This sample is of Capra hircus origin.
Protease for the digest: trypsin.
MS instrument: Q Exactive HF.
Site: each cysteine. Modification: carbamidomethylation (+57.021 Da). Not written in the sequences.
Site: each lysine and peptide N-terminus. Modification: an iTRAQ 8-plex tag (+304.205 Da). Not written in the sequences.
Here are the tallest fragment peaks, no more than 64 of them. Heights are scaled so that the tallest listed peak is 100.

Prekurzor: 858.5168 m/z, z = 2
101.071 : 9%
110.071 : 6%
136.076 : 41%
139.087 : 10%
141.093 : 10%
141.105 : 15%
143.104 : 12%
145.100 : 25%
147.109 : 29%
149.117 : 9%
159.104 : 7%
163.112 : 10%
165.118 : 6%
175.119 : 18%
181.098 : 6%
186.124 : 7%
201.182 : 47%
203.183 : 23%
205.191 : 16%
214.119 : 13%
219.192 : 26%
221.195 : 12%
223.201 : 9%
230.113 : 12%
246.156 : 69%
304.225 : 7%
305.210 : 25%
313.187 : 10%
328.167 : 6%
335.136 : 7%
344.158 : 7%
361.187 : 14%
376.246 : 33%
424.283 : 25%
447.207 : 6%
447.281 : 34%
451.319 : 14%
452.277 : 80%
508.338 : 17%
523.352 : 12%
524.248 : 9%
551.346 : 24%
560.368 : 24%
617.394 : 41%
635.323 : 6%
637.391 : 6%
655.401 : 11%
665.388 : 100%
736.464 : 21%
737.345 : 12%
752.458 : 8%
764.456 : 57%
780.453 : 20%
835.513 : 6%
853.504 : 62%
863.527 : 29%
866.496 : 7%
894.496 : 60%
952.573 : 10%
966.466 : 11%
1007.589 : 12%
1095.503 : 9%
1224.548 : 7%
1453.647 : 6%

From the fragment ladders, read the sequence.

The 2+ precursor at m/z 858.5168 corresponds to a neutral mass of 1715.019 Da.

y ladder, read from the C-terminal end, beginning with water plus a proton (19.018):
y1 451.319: +432.301 = K(+304.21)
y2 508.338: +57.019 = G
y3 655.401: +147.063 = F
y5 853.504: +198.103 = tentatively P + T, order unknown
y6 952.573: +99.069 = V
Mass difference, last y ion to MH+: 763.45 = residues not identified by this step

b series | from N-terminus | start H+ (1.007):
b1 452.277: +451.270 = F with the terminal +304.21
b2 551.346: +99.069 = V
b3 665.388: +114.042 = N
b4 764.456: +99.068 = V
b5 863.527: +99.071 = V

Reading, N- to C-terminus: FVNVV[gap 198.103]FGK (unresolved stretches are given as masses).

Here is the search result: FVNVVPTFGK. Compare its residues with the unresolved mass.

PT accounts for the 198.103 gap (calc. 198.100).
Total: 1715.023 Da calculated, 1715.019 Da from the precursor.

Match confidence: almost certain, 99%
Peaks accounted for: 305.210 = cleaved tag | 313.187 = int VNV | 424.283 = a1 | 451.319 = y1 | 452.277 = b1 | 508.338 = y2 | 523.352 = a2 | 551.346 = b2 | 637.391 = a3 | 655.401 = y3 | 665.388 = b3 | 736.464 = a4 | 764.456 = b4 | 853.504 = y5 | 863.527 = b5 | 952.573 = y6
Likely interfering peptide: AALGYNILTQEETQNVYDAR, charge 3, m/z 858.44; its peaks: 175.119 = y1 | 246.156 = y2 | 447.281 = b2 | 524.248 = y4 | 560.368 = b3 | 780.453 = b5 | 894.496 = b6 | 1095.503 = y9 | 1224.548 = y10 | 1453.647 = y12